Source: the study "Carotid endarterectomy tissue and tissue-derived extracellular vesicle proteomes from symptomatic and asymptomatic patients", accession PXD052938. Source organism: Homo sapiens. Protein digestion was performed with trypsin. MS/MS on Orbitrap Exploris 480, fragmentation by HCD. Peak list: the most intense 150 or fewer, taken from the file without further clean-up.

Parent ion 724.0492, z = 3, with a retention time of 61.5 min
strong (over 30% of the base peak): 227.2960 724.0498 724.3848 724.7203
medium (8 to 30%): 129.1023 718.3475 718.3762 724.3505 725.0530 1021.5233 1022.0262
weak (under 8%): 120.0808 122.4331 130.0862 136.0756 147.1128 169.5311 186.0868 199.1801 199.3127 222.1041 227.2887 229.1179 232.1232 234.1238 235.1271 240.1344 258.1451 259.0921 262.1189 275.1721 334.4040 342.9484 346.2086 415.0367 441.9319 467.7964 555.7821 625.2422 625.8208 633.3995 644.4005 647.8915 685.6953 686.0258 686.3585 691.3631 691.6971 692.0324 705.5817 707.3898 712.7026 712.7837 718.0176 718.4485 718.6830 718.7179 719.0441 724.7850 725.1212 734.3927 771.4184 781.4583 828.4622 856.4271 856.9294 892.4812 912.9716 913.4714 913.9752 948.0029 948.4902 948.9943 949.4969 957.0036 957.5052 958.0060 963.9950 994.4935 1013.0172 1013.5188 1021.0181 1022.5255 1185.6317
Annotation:
prec(3+) M+1	724.3848
prec(3+)	724.0498
prec(3+) M+2	724.7203
prec(3+) M+3	725.0530
y1-H2O	129.1023
prec-NH3(3+)	718.3762
y18(2+)	1021.5233
y18(2+) M+1	1022.0262
y17(2+)	957.0036
y17(2+) M+2	958.0060
y1	147.1128
b15(2+)	856.4271
b2	258.1451
y17(2+) M+1	957.5052
b2-H2O	240.1344
b17(2+)	948.4902
y3	346.2086
b15(2+) M+1	856.9294
y16(2+)	892.4812
y18-NH3(2+)	1013.0172
y18-NH3(2+) M+1	1013.5188
b17(2+) M+1	948.9943
b17(2+) M+2	949.4969
y13(2+)	707.3898
y18(2+) M+2	1022.5255
b16(2+)	912.9716
b16(2+) M+2	913.9752
y1-NH3	130.0862
y14(2+)	771.4184
b16(2+) M+1	913.4714
y17-H2O(2+)	948.0029
b13(2+)	734.3927
y2	275.1721
Best match: KEEELQAALARLDDEIAQK (0.99)
Modifications: none; Error: -0.9 ppm; Matched intensity: 58%; Cleavages seen: 10 of 18; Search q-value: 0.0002; Protein's organism: Homo sapiens; Observed mass: 2169.126 Da; Stretches of unproven order: E4-L5, A7-D13, D14-E15